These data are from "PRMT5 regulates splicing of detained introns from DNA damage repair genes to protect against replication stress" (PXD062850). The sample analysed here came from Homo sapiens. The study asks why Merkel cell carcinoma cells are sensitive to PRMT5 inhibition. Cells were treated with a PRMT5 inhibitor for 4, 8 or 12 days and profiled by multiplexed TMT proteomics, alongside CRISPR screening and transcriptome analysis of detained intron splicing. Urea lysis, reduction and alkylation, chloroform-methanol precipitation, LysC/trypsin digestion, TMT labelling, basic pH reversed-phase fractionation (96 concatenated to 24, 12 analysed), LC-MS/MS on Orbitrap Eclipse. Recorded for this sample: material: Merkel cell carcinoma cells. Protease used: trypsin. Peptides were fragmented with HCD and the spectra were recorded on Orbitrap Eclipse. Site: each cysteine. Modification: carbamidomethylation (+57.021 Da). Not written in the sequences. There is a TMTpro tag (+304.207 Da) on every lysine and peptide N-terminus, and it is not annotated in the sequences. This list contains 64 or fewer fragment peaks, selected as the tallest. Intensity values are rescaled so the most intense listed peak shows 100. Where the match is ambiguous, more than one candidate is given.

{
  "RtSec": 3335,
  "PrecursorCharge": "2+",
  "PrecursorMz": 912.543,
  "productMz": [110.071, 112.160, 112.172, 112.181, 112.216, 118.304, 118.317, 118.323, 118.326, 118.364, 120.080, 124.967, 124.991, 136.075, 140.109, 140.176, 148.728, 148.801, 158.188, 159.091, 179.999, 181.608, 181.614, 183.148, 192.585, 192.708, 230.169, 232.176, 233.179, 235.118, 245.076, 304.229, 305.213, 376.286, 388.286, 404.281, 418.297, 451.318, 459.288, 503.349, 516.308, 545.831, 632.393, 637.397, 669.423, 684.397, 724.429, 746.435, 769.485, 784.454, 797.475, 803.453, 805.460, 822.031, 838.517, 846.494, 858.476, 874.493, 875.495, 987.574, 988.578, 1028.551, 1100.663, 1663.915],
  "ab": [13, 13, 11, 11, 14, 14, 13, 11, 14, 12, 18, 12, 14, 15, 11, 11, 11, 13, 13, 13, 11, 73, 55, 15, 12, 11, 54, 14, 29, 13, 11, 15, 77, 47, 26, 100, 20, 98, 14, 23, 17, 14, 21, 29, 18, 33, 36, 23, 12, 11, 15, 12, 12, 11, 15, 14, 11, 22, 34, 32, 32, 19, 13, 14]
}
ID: VVENGALLSWK
Confidence in the match: 99%
Lower-ranked matches: nothing close
PTMs: only the fixed ones | Elemental formula: C72[13C]14H140N16[15N]4O22 | Calculated monoisotopic mass: 1823.0802 Da | Explained intensity: 41% | Cleavages seen: 10 of 10 | Protein match: Dystroglycan 1 (DAG1, Q14118) | Position in protein: 251-261 | Observed mass: 1823.071 Da | Order taken from the database: none
Ion assignments:
* 404.281 = b(1)
* 451.318 = y(1)
* 305.213 = whole tag
* 376.286 = a(1)
* 724.429 = y(3)
* 987.574 = b(7)
* 988.578 = b(7) 13C
* 637.397 = y(2)
* 503.349 = b(2)
* 746.435 = b(4)
* 874.493 = b(6)
* 632.393 = b(3)
* 846.494 = a(6)
* 1100.663 = b(8)
* 159.091 = immonium W
* 803.453 = b(5)